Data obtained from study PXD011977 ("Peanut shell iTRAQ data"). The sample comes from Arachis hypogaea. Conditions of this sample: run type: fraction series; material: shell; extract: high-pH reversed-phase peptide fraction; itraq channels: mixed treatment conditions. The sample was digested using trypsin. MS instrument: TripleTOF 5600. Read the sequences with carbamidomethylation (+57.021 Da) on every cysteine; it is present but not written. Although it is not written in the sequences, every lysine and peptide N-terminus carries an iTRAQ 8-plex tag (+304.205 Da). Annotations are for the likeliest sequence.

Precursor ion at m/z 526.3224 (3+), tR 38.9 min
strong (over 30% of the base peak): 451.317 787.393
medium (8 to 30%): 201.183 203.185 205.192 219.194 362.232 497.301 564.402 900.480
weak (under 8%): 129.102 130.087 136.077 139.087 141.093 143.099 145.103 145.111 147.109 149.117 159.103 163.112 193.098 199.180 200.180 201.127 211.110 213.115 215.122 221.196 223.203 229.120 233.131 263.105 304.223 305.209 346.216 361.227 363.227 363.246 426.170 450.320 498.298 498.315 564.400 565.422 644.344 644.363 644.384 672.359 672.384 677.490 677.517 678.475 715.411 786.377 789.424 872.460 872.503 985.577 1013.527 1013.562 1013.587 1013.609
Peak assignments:
y1 +K	451.317
y2 +I	564.402
y3 +L	677.490
b1 +G	362.232
b3 +YF	672.359
b4 +D	787.393
b5 +L	900.480
b6 +L	1013.562
a2	497.301
a3	644.363
DL internal	229.120
FD internal	263.105
imm(Y)	136.077
Best candidate: GYFDLLIK, 0.99
Mods: only the fixed ones
Elemental formula: C62[13C]14H121N15[15N]2O18
Precursor error: -2.0 ppm
Cleavages seen: 6 of 7
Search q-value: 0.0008
Source protein: NADH-cytochrome b5 reductase (Ahy_B10g100658, A0A444WXE2)
Protein positions: 152-159
Organism: Arachis hypogaea